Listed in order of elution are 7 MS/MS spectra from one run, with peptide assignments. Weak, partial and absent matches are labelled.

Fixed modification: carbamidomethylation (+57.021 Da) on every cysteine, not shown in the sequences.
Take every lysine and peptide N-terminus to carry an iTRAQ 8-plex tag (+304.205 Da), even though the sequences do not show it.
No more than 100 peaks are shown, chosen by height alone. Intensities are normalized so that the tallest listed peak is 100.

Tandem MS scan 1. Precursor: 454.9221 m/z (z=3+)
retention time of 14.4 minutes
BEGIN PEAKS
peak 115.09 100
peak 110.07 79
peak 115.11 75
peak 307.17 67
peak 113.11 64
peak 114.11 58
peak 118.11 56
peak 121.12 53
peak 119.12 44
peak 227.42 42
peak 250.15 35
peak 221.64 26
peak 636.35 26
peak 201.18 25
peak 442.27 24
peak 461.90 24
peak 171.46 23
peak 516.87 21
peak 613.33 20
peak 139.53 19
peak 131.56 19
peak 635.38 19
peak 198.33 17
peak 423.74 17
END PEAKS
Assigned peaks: no assignments
Proposed peptide: no reliable match

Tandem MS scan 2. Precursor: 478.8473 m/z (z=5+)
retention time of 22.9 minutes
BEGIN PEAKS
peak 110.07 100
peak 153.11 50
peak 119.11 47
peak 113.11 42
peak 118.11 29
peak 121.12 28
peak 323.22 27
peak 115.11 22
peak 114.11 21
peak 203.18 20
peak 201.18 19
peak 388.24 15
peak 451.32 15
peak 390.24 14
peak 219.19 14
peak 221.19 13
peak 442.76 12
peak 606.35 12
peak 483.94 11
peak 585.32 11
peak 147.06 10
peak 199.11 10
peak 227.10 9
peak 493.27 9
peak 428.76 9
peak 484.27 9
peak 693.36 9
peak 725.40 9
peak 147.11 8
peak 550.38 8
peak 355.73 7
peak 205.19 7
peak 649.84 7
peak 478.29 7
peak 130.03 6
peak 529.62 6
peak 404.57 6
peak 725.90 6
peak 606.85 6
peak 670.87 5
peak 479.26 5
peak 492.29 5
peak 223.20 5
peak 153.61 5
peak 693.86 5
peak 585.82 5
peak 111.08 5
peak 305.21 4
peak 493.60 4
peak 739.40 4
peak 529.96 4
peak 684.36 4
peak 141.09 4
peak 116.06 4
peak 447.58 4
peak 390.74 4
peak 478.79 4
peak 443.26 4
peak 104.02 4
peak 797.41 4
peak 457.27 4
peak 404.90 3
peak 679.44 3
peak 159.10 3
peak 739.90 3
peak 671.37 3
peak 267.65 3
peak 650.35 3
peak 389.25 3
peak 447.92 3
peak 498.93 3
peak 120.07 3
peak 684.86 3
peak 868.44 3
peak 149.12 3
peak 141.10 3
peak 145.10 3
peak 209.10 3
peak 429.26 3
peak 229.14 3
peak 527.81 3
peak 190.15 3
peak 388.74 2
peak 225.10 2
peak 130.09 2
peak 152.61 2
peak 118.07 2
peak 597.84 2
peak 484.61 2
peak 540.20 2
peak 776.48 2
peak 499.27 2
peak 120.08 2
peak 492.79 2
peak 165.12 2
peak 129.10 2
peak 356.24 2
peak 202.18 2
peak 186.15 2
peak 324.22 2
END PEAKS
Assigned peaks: no assignments
Proposed peptide: no peptide assigned

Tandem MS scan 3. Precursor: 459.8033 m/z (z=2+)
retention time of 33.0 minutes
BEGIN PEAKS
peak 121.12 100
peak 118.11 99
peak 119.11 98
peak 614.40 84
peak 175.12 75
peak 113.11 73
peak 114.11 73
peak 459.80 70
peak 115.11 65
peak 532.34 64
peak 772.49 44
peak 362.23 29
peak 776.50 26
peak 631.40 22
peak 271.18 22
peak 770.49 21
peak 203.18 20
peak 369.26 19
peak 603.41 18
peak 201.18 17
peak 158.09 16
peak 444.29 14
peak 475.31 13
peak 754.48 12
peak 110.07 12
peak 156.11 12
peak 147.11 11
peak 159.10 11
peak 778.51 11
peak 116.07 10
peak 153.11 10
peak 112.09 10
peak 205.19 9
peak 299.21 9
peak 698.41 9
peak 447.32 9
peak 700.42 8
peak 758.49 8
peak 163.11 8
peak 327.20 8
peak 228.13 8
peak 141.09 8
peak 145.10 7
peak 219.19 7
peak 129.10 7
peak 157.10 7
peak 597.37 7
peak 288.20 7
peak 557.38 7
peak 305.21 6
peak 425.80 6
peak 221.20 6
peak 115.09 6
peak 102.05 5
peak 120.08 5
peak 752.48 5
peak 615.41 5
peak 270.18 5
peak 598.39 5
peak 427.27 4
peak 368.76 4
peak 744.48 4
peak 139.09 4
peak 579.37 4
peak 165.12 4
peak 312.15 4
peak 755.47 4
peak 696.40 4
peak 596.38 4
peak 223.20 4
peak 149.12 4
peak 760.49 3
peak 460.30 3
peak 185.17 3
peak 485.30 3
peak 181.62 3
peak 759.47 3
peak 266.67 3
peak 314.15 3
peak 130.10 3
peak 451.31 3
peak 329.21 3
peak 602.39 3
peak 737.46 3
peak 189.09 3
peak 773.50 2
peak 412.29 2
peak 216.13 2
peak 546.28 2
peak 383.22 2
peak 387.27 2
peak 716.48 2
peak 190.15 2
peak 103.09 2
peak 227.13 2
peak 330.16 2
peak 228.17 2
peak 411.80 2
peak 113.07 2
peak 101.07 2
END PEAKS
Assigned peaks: no assignments
Proposed peptide: no reliable match

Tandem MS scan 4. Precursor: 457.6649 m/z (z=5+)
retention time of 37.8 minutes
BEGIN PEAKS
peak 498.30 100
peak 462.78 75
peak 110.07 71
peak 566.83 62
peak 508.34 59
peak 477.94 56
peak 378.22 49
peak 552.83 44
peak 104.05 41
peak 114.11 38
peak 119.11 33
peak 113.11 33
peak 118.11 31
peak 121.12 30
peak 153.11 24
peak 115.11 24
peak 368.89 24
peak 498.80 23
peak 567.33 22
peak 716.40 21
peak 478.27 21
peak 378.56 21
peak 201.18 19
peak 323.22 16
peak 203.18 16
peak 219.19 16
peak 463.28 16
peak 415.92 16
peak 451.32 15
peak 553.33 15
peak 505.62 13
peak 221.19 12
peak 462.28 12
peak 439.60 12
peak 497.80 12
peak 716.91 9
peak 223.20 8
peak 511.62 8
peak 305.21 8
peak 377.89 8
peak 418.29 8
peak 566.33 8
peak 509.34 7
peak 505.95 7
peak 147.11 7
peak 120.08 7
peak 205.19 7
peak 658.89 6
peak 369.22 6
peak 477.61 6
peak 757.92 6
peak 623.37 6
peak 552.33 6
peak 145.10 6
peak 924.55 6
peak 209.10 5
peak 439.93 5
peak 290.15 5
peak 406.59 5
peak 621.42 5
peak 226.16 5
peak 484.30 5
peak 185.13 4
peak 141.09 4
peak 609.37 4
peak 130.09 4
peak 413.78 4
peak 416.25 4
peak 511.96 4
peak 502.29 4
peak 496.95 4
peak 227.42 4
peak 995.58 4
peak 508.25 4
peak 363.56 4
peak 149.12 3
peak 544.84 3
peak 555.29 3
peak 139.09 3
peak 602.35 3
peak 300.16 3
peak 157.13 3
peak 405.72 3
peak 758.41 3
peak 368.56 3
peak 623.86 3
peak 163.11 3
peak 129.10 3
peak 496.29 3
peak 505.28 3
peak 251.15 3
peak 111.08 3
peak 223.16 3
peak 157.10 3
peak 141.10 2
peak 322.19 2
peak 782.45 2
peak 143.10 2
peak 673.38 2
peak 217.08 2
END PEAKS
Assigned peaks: no assignments
Proposed peptide: not identified

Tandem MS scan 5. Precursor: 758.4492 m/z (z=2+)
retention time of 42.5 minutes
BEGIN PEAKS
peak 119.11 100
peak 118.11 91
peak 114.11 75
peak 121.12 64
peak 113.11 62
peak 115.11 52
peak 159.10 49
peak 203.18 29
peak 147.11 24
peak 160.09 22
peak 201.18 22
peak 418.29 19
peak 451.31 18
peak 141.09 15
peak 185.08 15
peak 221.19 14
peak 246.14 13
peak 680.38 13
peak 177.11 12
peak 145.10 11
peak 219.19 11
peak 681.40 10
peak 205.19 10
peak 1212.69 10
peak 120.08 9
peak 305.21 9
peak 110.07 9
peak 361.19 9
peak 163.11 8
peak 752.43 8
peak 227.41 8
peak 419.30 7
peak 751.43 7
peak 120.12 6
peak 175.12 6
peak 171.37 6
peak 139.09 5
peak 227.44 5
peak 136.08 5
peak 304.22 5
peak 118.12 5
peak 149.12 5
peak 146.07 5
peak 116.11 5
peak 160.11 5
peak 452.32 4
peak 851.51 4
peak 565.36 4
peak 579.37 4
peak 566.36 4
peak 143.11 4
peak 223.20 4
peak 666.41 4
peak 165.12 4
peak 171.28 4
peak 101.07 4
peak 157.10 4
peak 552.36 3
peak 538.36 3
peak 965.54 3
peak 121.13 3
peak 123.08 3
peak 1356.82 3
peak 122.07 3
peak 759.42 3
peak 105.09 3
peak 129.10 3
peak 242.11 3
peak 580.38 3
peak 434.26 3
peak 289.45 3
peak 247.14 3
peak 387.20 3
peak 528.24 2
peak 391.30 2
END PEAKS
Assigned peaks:
451.31,y(1) +K
552.36,y(2) +T
666.41,y(3) +N
418.29,b(1) +L
565.36,b(2) +F
680.38,b(3) +D
751.43,b(4) +A
305.21,whole tag
113.11,tag reporter
114.11,tag reporter
115.11,tag reporter
116.11,tag reporter
118.11,tag reporter
118.12,tag reporter
119.11,tag reporter
120.12,tag reporter
121.12,tag reporter
419.30,b(1) 13C
452.32,y(1) 13C
Proposed peptide: LFDAVNTK (90%)

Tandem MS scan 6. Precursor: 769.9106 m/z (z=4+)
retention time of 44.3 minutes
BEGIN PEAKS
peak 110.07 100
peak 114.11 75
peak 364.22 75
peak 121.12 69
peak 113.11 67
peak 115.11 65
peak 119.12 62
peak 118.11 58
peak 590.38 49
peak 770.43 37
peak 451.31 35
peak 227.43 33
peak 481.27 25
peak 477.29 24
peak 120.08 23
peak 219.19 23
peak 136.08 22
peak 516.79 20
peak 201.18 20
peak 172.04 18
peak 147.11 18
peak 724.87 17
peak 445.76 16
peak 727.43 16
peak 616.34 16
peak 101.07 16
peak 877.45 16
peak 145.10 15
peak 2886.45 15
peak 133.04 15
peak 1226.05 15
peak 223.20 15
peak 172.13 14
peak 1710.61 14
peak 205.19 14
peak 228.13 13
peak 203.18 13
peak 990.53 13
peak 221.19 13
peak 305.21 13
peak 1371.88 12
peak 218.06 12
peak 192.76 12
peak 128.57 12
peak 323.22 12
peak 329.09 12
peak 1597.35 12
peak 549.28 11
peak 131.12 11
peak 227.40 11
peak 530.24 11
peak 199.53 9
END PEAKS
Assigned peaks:
451.31,y(1) +K
877.45,y(4) +CEH
990.53,y(5) +L
477.29,b(2) +TA
590.38,b(3) +L
727.43,b(4) +H
364.22,b(4)(2+)
445.76,b(5)(2+) +Y
481.27,b(6)(2+) +A
516.79,b(7)(2+) +A
616.34,b(9)(2+) +AQ
724.87,b(11)(2+) +GC
218.06,int GC
228.13,int VQ
101.07,immonium Q
110.07,immonium H
133.04,immonium C(cam)
136.08,immonium Y
305.21,whole tag
113.11,tag reporter
114.11,tag reporter
115.11,tag reporter
118.11,tag reporter
119.12,tag reporter
121.12,tag reporter
Proposed peptide: TALHYAAAQGCLQAVQVLCEHK (99%)

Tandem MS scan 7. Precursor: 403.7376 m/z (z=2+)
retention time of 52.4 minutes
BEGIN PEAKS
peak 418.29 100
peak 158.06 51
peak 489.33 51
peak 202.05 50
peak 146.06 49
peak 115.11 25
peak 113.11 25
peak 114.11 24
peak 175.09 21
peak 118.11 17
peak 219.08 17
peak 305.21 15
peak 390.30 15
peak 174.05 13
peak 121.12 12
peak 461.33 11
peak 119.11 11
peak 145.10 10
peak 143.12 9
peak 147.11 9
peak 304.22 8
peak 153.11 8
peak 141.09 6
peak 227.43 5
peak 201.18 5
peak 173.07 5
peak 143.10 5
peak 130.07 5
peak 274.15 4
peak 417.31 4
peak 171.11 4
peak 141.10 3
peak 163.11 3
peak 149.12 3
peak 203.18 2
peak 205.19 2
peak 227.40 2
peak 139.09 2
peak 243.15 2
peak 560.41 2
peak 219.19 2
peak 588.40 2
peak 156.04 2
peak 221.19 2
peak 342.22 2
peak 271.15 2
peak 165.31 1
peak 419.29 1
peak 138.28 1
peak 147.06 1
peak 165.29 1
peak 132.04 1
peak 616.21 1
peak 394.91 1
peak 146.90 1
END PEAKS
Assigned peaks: no assignments
Proposed peptide: unknown

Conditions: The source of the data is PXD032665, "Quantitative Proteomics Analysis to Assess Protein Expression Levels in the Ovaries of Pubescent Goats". The sample analysed here came from Capra hircus. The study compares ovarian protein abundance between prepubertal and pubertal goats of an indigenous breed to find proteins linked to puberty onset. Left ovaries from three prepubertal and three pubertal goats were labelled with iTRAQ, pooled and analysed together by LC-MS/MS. Sample conditions: strain: Anhui white goat; material: ovary; itraq mix: prepubertal and pubertal ovaries. Digest: trypsin. Tandem mass spectra were obtained on Q Exactive HF.